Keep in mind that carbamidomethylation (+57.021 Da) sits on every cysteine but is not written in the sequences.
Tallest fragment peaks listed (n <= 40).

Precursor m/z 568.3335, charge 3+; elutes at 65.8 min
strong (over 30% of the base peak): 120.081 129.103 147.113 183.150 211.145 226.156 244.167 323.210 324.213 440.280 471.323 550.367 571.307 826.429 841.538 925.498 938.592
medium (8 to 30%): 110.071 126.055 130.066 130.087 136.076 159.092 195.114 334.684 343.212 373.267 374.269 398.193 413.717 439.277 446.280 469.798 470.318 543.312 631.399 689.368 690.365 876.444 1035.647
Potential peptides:
#1 RSVPMPPPPLFVLPR | 90%
Formula: C81H131N21O17S; Precursor mass error: +2.0 ppm; Backbone bonds with an ion: 6 of 14; Source protein: Fetuin-B (FETUB, A0A6J2CI66); Position in protein: 19-33; Protein's organism: Zalophus californianus; Stretches of unproven order: R1-V3, P4-M5, P9-L10, F11-R15
Assignments: imm F = 120.081; b6(2+) = 334.684; b3 = 343.212; y8(2+) = 469.798; a5 = 543.312; b5 = 571.307; y5 = 631.399; y7 = 841.538; y8 = 938.592; y9 = 1035.647

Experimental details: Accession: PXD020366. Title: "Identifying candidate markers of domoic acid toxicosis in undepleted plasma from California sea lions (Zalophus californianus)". The sample comes from Zalophus californianus. Sample conditions: material: plasma, undepleted. Proteolysis was carried out with trypsin. Spectrometer: Orbitrap Fusion Lumos.